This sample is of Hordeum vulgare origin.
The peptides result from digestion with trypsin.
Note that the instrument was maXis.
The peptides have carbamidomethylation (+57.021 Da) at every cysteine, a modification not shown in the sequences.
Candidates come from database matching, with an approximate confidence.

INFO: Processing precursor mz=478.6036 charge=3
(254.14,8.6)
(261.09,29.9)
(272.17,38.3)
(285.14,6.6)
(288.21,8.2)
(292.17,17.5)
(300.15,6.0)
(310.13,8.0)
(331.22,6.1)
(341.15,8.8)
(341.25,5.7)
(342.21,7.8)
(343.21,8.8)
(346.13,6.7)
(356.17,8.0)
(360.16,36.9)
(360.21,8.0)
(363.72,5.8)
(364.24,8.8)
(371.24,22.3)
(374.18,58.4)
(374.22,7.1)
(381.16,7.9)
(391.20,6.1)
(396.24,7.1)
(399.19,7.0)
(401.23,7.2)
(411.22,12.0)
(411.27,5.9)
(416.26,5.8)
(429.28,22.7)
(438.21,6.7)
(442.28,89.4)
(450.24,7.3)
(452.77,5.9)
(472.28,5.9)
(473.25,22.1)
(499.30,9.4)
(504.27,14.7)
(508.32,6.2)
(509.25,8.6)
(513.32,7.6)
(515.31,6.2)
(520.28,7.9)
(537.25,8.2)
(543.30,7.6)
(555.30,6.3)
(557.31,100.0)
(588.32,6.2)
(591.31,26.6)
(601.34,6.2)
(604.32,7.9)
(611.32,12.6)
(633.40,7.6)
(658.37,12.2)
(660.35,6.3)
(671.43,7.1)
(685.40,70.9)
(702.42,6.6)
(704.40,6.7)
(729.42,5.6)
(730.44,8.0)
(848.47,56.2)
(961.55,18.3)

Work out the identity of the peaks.
261.09 int ME, 272.17 y2, 292.17 int YK, 343.21 y6++, 360.16 int VME, 371.24 y3, 374.18 int MEL, 442.28 y4, 472.28 y8-H2O++, 473.25 b4, 520.28 int LYKD, 557.31 y5, 611.32 y10++, 685.40 y6, 848.47 y7, 961.55 y8

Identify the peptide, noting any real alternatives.
#1 IVMELYKDAVPR	firm

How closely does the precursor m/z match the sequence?
Calc. m/z 478.5989, error +9.9 ppm.

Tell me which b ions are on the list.
b4.

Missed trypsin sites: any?
The peptide has 1, after K7.